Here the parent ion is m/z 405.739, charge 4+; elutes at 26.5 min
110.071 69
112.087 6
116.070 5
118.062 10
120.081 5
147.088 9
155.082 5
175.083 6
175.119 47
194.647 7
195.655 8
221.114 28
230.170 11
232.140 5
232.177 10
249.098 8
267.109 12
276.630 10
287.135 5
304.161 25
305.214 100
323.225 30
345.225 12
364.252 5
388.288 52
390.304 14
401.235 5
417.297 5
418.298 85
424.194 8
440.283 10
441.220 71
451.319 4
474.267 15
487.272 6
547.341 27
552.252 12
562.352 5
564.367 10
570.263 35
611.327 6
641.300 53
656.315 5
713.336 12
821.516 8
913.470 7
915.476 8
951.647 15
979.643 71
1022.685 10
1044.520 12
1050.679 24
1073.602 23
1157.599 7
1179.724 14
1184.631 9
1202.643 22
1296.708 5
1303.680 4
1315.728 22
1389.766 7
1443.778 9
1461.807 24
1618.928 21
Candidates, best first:
- [TMTpro]-LEK[TMTpro]AEHER: 99%
Chemical formula: C58[13C]14H120N16[15N]4O21
Calculated monoisotopic mass: 1618.9288 Da
Cleavages seen: 7 of 7
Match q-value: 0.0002
Precursor neutral mass: 1618.927 Da
Order not fixed by the main ion series: none
Matched peaks: {"110.071": "Imm-H", "112.087": "Imm-R-NH3", "175.119": "y(1)", "221.114": "y(3)++", "249.098": "internal EH-H2O", "267.109": "internal EH", "276.630": "y(4)-H2O++", "287.135": "y(2)-NH3", "304.161": "y(2)", "305.214": "tag ion", "390.304": "a(1)", "401.235": "precursor-H2O++++", "418.298": "b(1)", "424.194": "y(3)-NH3", "441.220": "y(3)", "547.341": "b(2)", "552.252": "y(4)-H2O", "562.352": "internal EK[TMTpro]", "570.263": "y(4)", "641.300": "y(5)", "951.647": "a(3)", "979.643": "b(3)", "1022.685": "a(4)", "1050.679": "b(4)", "1073.602": "y(6)", "1179.724": "b(5)", "1184.631": "y(7)-H2O", "1202.643": "y(7)"}

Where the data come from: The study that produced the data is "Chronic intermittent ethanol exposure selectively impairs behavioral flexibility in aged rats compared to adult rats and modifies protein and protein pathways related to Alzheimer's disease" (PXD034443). Taxon: Rattus norvegicus. For digestion, trypsin was used. The data come from Q Exactive HF.